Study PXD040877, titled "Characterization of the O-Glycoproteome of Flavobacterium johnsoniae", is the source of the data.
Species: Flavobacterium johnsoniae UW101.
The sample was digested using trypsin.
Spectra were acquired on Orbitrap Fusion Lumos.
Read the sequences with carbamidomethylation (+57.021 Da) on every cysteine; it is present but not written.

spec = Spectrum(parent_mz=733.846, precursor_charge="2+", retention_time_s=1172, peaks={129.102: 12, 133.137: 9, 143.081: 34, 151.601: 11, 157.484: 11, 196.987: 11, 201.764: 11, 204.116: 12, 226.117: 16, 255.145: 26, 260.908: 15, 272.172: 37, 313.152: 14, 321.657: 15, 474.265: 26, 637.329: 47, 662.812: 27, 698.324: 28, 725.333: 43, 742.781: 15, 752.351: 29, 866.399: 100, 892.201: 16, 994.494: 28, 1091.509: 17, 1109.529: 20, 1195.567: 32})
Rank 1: not identified